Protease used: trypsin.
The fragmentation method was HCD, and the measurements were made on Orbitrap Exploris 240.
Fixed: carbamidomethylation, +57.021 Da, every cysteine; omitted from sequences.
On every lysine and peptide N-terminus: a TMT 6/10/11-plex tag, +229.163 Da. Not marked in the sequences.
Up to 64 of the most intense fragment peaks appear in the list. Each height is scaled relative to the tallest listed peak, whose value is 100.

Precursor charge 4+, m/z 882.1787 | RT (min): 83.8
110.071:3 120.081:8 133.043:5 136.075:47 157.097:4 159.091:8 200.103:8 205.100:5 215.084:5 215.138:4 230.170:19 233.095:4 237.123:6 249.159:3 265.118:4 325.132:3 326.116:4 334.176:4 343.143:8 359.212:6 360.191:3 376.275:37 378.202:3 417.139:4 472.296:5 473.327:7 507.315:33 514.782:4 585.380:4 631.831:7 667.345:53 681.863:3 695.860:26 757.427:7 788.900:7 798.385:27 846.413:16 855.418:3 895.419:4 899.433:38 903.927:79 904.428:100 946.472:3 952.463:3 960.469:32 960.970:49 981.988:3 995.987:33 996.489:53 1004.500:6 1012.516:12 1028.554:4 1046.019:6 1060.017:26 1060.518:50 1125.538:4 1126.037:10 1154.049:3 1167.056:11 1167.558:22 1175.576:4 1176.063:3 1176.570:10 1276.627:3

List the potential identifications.
EILGDRDSFQWDDLAQMTYLTMCMK (confident)

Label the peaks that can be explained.
904.43 b13 2+ 13C; 903.93 b13 2+; 667.35 y3; 996.49 b15 2+ 13C; 1060.52 b16 2+ 13C; 960.97 b14 2+ 13C; 136.08 immonium Y; 899.43 y5; 376.28 y1; 995.99 b15 2+; 507.32 y2; 960.47 b14 2+; 798.39 y4; 695.86 b10 2+; 1060.02 b16 2+; 1167.56 b18-H2O 2+ 13C; 230.17 cleaved tag; 846.41 b12 2+; 1012.52 y6; 1167.06 b18-H2O 2+; 1126.04 b17 2+ 13C; 120.08 immonium F; 200.10 internal-AQ; 159.09 immonium W; 631.83 b9 2+; 757.43 b5; 788.90 b11 2+; 359.21 b1; 237.12 internal-TY-CO; 133.04 immonium C(cam); 215.08 internal-MT-H2O; 472.30 b2; 205.10 internal-MT-CO; 1175.58 y7; 233.10 internal-MT; 895.42 b13-NH3 2+; 334.18 y3 2+; 1125.54 b17 2+; 417.14 internal-WDD; 265.12 internal-TY; 585.38 b3; 1028.55 b7; 514.78 b7 2+; 215.14 internal-LT; 360.19 internal-TYL-H2O; 1276.63 y8; 378.20 internal-TYL; 1176.06 b18 2+

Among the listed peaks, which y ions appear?
y1, y2, y3, y4, y5, y6, y7 and y8.

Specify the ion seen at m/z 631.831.
The peak at m/z 631.831 is assigned to b9 2+, which represents the first 9 residues (EILGDRDSF), charge 2+.